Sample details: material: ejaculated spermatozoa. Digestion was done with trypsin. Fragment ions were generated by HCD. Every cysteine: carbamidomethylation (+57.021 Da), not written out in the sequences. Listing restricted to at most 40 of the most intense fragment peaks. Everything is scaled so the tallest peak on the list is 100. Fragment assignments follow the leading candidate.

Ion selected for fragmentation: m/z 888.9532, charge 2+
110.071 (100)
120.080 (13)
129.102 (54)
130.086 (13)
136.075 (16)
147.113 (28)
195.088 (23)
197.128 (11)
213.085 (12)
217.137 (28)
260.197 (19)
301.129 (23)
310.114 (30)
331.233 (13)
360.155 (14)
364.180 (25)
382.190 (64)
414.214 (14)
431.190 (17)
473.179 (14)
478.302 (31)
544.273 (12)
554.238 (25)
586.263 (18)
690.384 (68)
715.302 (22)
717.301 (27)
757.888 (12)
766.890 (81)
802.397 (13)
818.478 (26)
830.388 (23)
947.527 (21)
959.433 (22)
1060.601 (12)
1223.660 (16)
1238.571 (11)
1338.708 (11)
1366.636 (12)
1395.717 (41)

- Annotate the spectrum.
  {"immonium H": 110.071, "immonium F": 120.080, "y1-H2O": 129.102, "y1-NH3": 130.086, "immonium Y": 136.075, "y1": 147.113, "internal-HG": 195.088, "internal-PD": 213.085, "a2": 217.137, "y2": 260.197, "internal-HGD": 310.114, "y3": 331.233, "internal-PDF": 360.155, "b3-H2O": 364.180, "b3": 382.190, "internal-PDFA": 431.190, "internal-HGDY": 473.179, "y4": 478.302, "internal-PDFAL": 544.273, "b5": 554.238, "y6": 690.384, "b6": 717.301, "y13-H2O 2+": 757.888, "y13 2+": 766.890, "a7": 802.397, "y7": 818.478, "b7": 830.388, "y8": 947.527, "b8": 959.433, "y9": 1060.601, "y10": 1223.660, "y11": 1338.708, "y12": 1395.717}

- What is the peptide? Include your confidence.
  MIHGDYIEKPDFALK [99%]

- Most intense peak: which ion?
  mz=110.071; ion=immonium H; description=the immonium ion of histidine

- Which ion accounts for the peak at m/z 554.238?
  Peak m/z 554.238 -> b5: the first 5 residues (MIHGD), charge 1+.